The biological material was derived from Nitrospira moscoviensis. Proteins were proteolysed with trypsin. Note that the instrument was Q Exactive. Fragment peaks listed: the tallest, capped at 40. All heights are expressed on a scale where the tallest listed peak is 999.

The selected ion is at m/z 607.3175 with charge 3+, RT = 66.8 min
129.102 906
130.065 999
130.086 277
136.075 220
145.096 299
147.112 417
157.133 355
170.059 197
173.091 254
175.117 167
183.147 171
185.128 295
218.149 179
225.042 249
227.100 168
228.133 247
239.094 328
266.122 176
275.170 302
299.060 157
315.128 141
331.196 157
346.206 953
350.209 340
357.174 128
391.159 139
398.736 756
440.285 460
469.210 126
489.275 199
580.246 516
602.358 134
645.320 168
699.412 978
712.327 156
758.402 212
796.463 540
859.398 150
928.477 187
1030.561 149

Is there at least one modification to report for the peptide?
No, there is none to report.

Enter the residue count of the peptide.
The peptide has 16 residues.

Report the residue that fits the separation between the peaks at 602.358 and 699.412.
Gap of 97.054 observed, consistent with residue mass 97.053 for proline (P).

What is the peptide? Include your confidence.
  DAQHQPLSFPPIINSR | 99%

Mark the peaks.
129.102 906 ?
130.065 999 ?
130.086 277 ?
136.075 220 ?
145.096 299 ?
147.112 417 ?
157.133 355 ?
170.059 197 ?
173.091 254 ?
175.117 167 y1+
183.147 171 ?
185.128 295 ?
218.149 179 ?
225.042 249 ?
227.100 168 ?
228.133 247 ?
239.094 328 ?
266.122 176 ?
275.170 302 ?
299.060 157 ?
315.128 141 b3+
331.196 157 ?
346.206 953 ?
350.209 340 y6++
357.174 128 ?
391.159 139 ?
398.736 756 y7++
440.285 460 ?
469.210 126 ?
489.275 199 y4+
580.246 516 b5+
602.358 134 y5+
645.320 168 ?
699.412 978 y6+
712.327 156 ?
758.402 212 ?
796.463 540 y7+
859.398 150 b8-H2O+
928.477 187 ?
1030.561 149 y9+

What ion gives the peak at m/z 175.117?
The ion y1+ accounts for m/z 175.117: the last residue (R), charge 1+.

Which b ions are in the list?
b3 and b5.

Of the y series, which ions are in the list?
y1, y4, y5, y6, y7 and y9.